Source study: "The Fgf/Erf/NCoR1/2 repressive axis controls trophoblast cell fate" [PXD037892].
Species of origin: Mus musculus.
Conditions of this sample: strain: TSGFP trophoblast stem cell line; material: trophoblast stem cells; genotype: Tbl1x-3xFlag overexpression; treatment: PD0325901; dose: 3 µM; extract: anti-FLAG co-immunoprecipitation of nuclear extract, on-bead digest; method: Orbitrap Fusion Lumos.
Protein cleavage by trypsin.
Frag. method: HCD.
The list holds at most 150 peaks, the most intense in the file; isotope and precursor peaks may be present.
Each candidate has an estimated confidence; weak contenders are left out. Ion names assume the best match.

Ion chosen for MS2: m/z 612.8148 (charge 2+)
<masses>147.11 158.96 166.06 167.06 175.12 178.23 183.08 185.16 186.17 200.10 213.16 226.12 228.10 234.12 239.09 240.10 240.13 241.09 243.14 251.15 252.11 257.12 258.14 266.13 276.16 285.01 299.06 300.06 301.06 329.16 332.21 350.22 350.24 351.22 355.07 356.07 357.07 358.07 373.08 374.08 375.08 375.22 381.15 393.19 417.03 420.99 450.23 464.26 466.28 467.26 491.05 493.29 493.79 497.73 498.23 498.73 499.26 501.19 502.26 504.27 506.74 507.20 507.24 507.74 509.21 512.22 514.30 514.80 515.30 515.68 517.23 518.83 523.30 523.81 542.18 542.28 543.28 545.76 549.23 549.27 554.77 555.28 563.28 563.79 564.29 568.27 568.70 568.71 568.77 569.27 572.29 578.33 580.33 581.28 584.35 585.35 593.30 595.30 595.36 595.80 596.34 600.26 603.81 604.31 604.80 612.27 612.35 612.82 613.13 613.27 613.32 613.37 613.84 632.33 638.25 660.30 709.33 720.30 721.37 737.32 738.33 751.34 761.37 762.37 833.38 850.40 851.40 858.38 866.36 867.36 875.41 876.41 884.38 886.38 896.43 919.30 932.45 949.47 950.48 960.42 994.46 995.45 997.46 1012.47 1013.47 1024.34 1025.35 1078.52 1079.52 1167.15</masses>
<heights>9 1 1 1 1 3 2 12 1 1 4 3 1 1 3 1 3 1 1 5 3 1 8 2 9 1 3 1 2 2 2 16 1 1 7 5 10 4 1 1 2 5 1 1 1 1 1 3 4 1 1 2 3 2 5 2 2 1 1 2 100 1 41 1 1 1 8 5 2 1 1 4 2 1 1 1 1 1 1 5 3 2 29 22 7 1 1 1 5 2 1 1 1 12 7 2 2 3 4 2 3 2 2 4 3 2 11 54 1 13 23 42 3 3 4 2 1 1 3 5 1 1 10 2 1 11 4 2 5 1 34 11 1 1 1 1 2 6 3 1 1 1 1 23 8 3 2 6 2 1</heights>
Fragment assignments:
mz,ion
147.11,y1 +K
276.16,y2 +E
375.22,y3 +V
504.27,y4 +E
632.33,y5 +Q
761.37,y6 +E
875.41,y7 +N
1012.47,y8 +H
506.74,y8(2+)
563.28,y9(2+) +L
213.16,b2 +VL
350.22,b3 +H
464.26,b4 +N
593.30,b5 +E
721.37,b6 +Q
850.40,b7 +E
949.47,b8 +V
1078.52,b9 +E
258.14,y2-H2O
858.38,y7-NH3
994.46,y8-H2O
995.45,y8-NH3
497.73,y8-H2O(2+)
498.23,y8-NH3(2+)
554.77,y9-NH3(2+)
332.21,b3-H2O
833.38,b7-NH3
932.45,b8-NH3
185.16,a2
603.81,precursor-H2O(2+)
604.31,precursor-NH3(2+)
612.82,precursor(2+)
251.15,int(LH)
252.11,int(HN)
381.15,int(HNE)
501.19,int(NEQE)
509.21,int(HNEQ)
186.17,a2 isotope
351.22,b3 isotope
498.73,y8-NH3(2+) isotope
507.24,y8(2+) isotope
507.74,y8(2+) 2nd isotope
555.28,y9-NH3(2+) isotope
563.79,y9(2+) isotope
564.29,y9(2+) 2nd isotope
613.32,precursor(2+) isotope
762.37,y6 isotope
851.40,b7 isotope
876.41,y7 isotope
950.48,b8 isotope
1013.47,y8 isotope
1079.52,b9 isotope
Possible sequences:
1) VLHNEQEVEK 0.99
Monoisotopic mass: 1223.6146 Da
Mass error: +0.4 ppm
Share of listed intensity explained: 66%
Bond coverage: 9 of 9
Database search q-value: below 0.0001
Species: Mus musculus
Order taken from the database: none